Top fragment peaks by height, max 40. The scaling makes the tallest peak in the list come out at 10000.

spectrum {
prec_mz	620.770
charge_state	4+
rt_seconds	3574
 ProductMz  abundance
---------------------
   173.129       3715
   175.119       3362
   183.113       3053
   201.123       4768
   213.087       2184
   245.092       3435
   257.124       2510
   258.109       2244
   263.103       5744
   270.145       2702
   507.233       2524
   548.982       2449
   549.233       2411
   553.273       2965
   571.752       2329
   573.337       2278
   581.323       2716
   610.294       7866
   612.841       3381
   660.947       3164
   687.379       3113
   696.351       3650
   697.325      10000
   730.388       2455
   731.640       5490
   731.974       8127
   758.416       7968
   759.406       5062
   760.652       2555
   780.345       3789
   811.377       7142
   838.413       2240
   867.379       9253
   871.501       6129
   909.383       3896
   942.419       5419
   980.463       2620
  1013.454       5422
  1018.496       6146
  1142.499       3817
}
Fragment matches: 175.119 = y1 +R, 581.323 = y4 +FMK, 696.351 = y5 +D, 811.377 = y6 +D, 942.419 = y7 +M, 1013.454 = y8 +A, 507.233 = y8²⁺, 1142.499 = y9 +E, 571.752 = y9²⁺, 909.383 = y15²⁺, 660.947 = y16³⁺ +Y, 731.640 = y18³⁺ +PD, 548.982 = y18⁴⁺, 760.652 = y19³⁺ +S, 201.123 = b2 +IS, 183.113 = b2-H2O, 270.145 = b3-H2O, 173.129 = a2, 549.233 = y18⁴⁺ M+1, 731.974 = y18³⁺ M+1
Peptide: ISSPDYKDC(cam)NSAEAMDDFMKR
Probability correct: 99%
Modifications: carbamidomethylation on C9
Elemental formula: C102H158N28O38S3
Source protein: 6-phosphofructo-2-kinase/fructose-2,6-bisphosphatase 3 (PFKFB3, Q16875)
Location: 170-190
Observed mass: 2479.051 Da
Order taken from the database: I1-S2, P4-D5, K7-A12, F18-K20

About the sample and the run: The sample derives from Homo sapiens. Peptides were produced with trypsin as the protease. Fragmentation | HCD.